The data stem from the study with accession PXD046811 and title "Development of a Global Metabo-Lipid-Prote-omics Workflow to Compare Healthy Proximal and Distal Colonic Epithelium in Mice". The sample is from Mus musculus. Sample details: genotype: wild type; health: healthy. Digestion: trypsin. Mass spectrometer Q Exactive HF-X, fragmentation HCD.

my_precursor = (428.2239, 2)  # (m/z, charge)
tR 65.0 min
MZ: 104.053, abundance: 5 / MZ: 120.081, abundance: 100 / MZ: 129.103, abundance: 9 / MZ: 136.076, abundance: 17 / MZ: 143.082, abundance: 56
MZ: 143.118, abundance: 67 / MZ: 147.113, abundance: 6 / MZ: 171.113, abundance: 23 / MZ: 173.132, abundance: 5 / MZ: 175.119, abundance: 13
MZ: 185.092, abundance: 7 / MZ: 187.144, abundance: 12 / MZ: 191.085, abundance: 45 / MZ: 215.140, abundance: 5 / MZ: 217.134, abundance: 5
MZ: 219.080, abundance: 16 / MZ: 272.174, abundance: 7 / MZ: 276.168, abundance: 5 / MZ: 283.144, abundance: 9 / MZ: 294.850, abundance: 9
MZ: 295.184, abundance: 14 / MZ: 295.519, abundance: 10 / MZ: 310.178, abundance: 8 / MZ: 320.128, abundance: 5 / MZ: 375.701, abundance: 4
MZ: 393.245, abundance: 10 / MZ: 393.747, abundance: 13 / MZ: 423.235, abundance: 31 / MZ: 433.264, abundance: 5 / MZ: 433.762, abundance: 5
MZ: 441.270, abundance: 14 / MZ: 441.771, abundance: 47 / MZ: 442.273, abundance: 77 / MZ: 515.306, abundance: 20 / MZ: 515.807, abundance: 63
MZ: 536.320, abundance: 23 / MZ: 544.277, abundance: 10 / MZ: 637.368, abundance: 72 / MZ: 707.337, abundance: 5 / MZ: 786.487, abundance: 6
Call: SMTLFTR - firm
Modifications: none
Formula: C37H62N10O11S
Monoisotopic mass: 854.4320 Da
Precursor error: +1.4 ppm
Bonds covered: 5 of 6
From protein: Thymocyte nuclear protein 1 (Thyn1, Q91YJ3)
Neutral mass: 854.433 Da
Order not fixed by the main ion series: S1-M2
Assignments: 120.081 = imm F, 637.368 = y5, 191.085 = a2, 423.235 = y3, 536.320 = y4, 219.080 = b2, 175.119 = y1, 104.053 = imm M, 276.168 = y2, 320.128 = b3, 375.701 = y6-H2O++